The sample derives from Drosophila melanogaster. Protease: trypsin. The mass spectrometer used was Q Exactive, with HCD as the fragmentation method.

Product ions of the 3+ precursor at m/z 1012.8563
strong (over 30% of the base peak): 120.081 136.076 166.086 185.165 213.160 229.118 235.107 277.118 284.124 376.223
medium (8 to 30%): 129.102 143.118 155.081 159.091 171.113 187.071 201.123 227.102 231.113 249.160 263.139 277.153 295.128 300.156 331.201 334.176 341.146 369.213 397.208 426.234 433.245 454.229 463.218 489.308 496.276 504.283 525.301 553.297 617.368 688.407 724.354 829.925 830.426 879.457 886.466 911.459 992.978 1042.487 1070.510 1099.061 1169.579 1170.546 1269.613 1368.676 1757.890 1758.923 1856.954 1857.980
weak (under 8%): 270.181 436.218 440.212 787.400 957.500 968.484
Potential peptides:
1. VLYLGAASGTTVSHVSDVVGPEGLVYAVEF 90%
Monoisotopic mass: 3035.5492 Da
Mass error: -0.7 ppm
Share of listed intensity explained: 74%
Bond coverage: 11 of 29
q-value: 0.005
Protein: rRNA 2'-O-methyltransferase fibrillarin (Fib, Q9W1V3)
Position in protein: 188-217
Taxon: Drosophila melanogaster
Observed mass: 3035.547 Da
Residues whose order the peaks leave open: V1-L2, G5-A6, S8-D17, V19-G20, P21-G23, L24-V28
Ions assigned:
mz,ion
136.076,immonium Y
277.118,y2-H2O
376.223,b3
213.160,b2
284.124,internal GPE
120.081,immonium F
229.118,internal VE
166.086,y1
185.165,a2
235.107,internal YA
341.146,internal GPEG
334.176,internal YLG
227.102,internal PE
295.128,y2
171.113,internal LG
201.123,internal TV
249.160,internal LY-CO
397.208,internal PEGL
830.426,b17++ 13C
277.153,internal LY
617.368,b6
143.118,internal LG-CO
263.139,internal VY
187.071,internal EG
829.925,b17++
155.081,internal GP
688.407,b7
496.276,internal PEGLV
433.245,internal GLVY
879.457,b18++
300.156,internal EGL
1757.890,b18
463.218,internal YAVE
1099.061,b23++
489.308,b4
270.181,internal GLV
957.500,b20++